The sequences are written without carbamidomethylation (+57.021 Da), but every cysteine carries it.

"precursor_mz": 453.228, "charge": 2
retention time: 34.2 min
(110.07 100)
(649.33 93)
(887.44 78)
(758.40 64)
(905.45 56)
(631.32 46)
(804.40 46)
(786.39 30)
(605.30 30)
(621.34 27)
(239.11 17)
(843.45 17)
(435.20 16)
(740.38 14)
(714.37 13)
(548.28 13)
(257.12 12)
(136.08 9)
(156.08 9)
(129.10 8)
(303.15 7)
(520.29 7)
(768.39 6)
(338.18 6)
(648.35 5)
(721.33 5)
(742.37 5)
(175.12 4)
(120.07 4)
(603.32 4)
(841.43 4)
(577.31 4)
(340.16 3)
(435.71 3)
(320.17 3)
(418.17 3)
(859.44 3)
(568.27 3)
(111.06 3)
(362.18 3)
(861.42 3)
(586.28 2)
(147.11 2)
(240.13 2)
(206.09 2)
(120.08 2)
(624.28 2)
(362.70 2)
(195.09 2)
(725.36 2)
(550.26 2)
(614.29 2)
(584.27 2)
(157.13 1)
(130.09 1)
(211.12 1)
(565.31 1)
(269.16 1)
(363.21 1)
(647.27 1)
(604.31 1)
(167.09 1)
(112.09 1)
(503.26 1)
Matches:
* YRDLTHT, probability 0.98
Modifications: none
Calculated monoisotopic mass: 904.4403 Da
Bonds covered: 5 of 6
Neutral mass: 904.441 Da
Specificity: one end was not made by the enzyme
Identified fragments: {"imm(H)": 110.07, "b5": 649.33, "a6": 758.40, "parent": 905.45, "b5-H2O": 631.32, "b6": 786.39, "a5": 621.34, "y2-H2O": 239.11, "b3": 435.20, "b4": 548.28, "y2": 257.12, "imm(Y)": 136.08, "b2-NH3": 303.15, "a4": 520.29, "y1": 120.07, "y3-H2O": 340.16, "b2": 320.17, "b3-NH3": 418.17, "y5-H2O": 568.27, "y5": 586.28, "y6-NH3": 725.36, "imm(R-NH3)": 112.09}

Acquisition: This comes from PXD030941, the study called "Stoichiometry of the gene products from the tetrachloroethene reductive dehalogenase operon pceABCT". Protein cleavage by trypsin. Run on Orbitrap Exploris 480.